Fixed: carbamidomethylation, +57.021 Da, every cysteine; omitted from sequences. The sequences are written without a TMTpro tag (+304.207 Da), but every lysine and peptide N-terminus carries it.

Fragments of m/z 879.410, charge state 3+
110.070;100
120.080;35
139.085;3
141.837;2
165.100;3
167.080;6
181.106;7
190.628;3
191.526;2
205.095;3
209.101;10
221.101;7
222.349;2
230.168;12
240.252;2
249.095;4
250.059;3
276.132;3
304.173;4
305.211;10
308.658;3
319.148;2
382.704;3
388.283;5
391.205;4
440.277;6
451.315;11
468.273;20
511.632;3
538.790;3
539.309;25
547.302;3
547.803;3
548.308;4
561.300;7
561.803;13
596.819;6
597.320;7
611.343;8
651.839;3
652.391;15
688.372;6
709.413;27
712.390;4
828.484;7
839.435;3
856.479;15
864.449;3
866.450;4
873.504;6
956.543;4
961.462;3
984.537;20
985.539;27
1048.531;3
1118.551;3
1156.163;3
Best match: YALGFQHALS(ph)PSTS(ph)TCK
P(correct): 35%
Alternatives: YALGFQHALS(ph)PS(ph)TSTCK, 25%; YALGFQHALS(ph)PST(ph)STCK, 20%; YALGFQHALSPS(ph)TS(ph)TCK, 5%; something unlisted, 15%
Source protein: A-kinase anchor protein 4 (AKAP4, Q5JQC9) | Protein positions: 121-137 | Taxon: Homo sapiens | Neutral mass: 2635.208 Da
Fragment ions (first sequence):
y1	451.315
y2	611.343
y3	712.390
b1	468.273
b2	539.309
b3	652.391
b4	709.413
b5	856.479
b6	984.537
b7++	561.300
b8++	596.819
a1	440.277
a5	828.484
a6	956.543
int HA-CO	181.106
int GF	205.095
int HA	209.101
int FQ	276.132
immonium H	110.070
immonium F	120.080
cleaved tag	305.211
b8++ isotope	597.320

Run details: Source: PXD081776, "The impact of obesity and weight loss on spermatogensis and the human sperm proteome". The sample material stems from Homo sapiens. Protease used: trypsin. How were the spectra acquired? On Q Exactive, using HCD.